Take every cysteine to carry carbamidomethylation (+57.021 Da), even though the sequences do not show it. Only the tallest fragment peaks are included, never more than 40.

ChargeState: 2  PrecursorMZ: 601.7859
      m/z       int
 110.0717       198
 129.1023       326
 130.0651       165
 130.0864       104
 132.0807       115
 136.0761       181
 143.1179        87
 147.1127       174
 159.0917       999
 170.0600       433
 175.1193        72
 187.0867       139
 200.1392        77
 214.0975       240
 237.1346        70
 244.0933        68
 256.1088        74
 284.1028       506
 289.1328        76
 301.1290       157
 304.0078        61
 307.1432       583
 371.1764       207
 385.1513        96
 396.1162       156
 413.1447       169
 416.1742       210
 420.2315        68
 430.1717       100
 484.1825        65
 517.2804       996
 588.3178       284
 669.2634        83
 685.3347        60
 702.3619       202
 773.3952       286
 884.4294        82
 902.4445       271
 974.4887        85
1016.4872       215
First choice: WNEANAPLCK (confidence 99%)
Modifications: only the fixed ones
Molecular formula: C52H79N15O16S
Calculated mass: 1201.5550 Da
Precursor mass error: +1.9 ppm
Intensity explained: 71%
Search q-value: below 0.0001
Protein: Enoyl-[acyl-carrier-protein] reductase [NADH] (HCBAA847_2187, A0AAI8QHU7)
Protein's organism: Helicobacter cinaedi
Order not fixed by the main ion series: none
Ion assignments: 159.0917 imm W, 517.2804 y4, 307.1432 y2, 284.1028 b2-NH3, 129.1023 y1-H2O, 773.3952 y7, 588.3178 y5, 902.4445 y8, 1016.4872 y9, 371.1764 internal-PLC, 702.3619 y6, 147.1127 y1, 413.1447 b3-NH3, 301.1290 b2, 130.0864 y1-NH3, 430.1717 b3, 669.2634 b6-NH3, 884.4294 y8-H2O, 289.1328 y2-H2O, 420.2315 y3, 244.0933 internal-NE, 484.1825 b4-NH3, 685.3347 y6-NH3

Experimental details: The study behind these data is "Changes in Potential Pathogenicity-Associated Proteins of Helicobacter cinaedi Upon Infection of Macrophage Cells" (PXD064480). Organism(s): Helicobacter cinaedi CCUG 18818 = ATCC BAA-847. The sample: strain: ATCC BAA-847. The peptides result from digestion with trypsin. Instrument = Q Exactive HF.